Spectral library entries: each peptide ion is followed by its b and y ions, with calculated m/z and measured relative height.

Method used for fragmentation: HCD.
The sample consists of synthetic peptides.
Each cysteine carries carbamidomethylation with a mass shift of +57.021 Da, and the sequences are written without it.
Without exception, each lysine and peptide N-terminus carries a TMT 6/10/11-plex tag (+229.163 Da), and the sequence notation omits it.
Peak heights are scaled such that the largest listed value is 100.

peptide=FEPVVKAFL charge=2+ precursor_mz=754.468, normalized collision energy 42
m/z:377.239, intensity:68, ion:b(1) | m/z:506.281, intensity:100, ion:b(2) |
m/z:579.868, intensity:22, ion:b(6)^2 | m/z:603.334, intensity:21, ion:b(3) |
m/z:615.387, intensity:11, ion:b(7)^2 | m/z:688.921, intensity:4, ion:b(8)^2 |
m/z:702.402, intensity:39, ion:b(4) | m/z:707.465, intensity:28, ion:y(4) |
m/z:801.471, intensity:24, ion:b(5) | m/z:806.534, intensity:20, ion:y(5) |
m/z:905.602, intensity:3, ion:y(6) | m/z:1002.655, intensity:30, ion:y(7) |
m/z:1131.698, intensity:4, ion:y(8)

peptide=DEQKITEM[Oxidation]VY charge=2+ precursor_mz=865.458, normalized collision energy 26
m/z:281.150, intensity:2, ion:y(2) | m/z:345.197, intensity:8, ion:b(1) |
m/z:428.185, intensity:3, ion:y(3) | m/z:474.240, intensity:7, ion:b(2) |
m/z:536.824, intensity:13, ion:b(5)^2 | m/z:587.348, intensity:10, ion:b(6)^2 |
m/z:602.298, intensity:3, ion:b(3) | m/z:651.869, intensity:43, ion:b(7)^2 |
m/z:658.275, intensity:2, ion:y(5) | m/z:725.387, intensity:62, ion:b(8)^2 |
m/z:774.921, intensity:100, ion:b(9)^2 | m/z:959.556, intensity:5, ion:b(4) |
m/z:1072.640, intensity:9, ion:b(5) | m/z:1128.617, intensity:3, ion:y(7) |
m/z:1173.688, intensity:5, ion:b(6) | m/z:1256.676, intensity:5, ion:y(8) |
m/z:1302.731, intensity:6, ion:b(7) | m/z:1385.718, intensity:7, ion:y(9)

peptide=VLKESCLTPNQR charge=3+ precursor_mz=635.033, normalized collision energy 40
m/z:175.119, intensity:88, ion:y(1) | m/z:257.640, intensity:2, ion:y(4)^2 |
m/z:303.178, intensity:16, ion:y(2) | m/z:329.239, intensity:82, ion:b(1) |
m/z:400.294, intensity:23, ion:b(3)^2 | m/z:417.220, intensity:6, ion:y(3) |
m/z:442.323, intensity:34, ion:b(2) | m/z:464.815, intensity:35, ion:b(4)^2 |
m/z:508.331, intensity:36, ion:b(5)^2 | m/z:514.273, intensity:78, ion:y(4) |
m/z:588.347, intensity:100, ion:b(6)^2 | m/z:615.321, intensity:28, ion:y(5) |
m/z:644.889, intensity:46, ion:b(7)^2 | m/z:695.412, intensity:46, ion:b(8)^2 |
m/z:728.405, intensity:19, ion:y(6) | m/z:731.388, intensity:18, ion:y(10)^2 |
m/z:743.939, intensity:1, ion:b(9)^2 | m/z:787.930, intensity:39, ion:y(11)^2 |
m/z:799.581, intensity:2, ion:b(3) | m/z:800.960, intensity:7, ion:b(10)^2 |
m/z:864.990, intensity:16, ion:b(11)^2 | m/z:888.436, intensity:19, ion:y(7) |
m/z:928.623, intensity:3, ion:b(4) | m/z:975.468, intensity:46, ion:y(8) |
m/z:1015.655, intensity:2, ion:b(5) | m/z:1104.510, intensity:28, ion:y(9) |
m/z:1175.686, intensity:4, ion:b(6) | m/z:1288.770, intensity:2, ion:b(7) |
m/z:1389.818, intensity:2, ion:b(8) | m/z:1461.768, intensity:3, ion:y(10) |
m/z:1574.852, intensity:6, ion:y(11)

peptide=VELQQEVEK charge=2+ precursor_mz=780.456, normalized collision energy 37
m/z:329.239, intensity:53, ion:b(1) | m/z:376.276, intensity:61, ion:y(1) |
m/z:458.281, intensity:100, ion:b(2) | m/z:505.318, intensity:41, ion:y(2) |
m/z:571.365, intensity:41, ion:b(3) | m/z:604.387, intensity:33, ion:y(3) |
m/z:699.424, intensity:39, ion:b(4) | m/z:733.429, intensity:23, ion:y(4) |
m/z:827.482, intensity:23, ion:b(5) | m/z:861.488, intensity:20, ion:y(5) |
m/z:956.525, intensity:34, ion:b(6) | m/z:989.547, intensity:14, ion:y(6) |
m/z:1055.593, intensity:14, ion:b(7) | m/z:1102.631, intensity:14, ion:y(7) |
m/z:1184.636, intensity:12, ion:b(8) | m/z:1231.673, intensity:16, ion:y(8)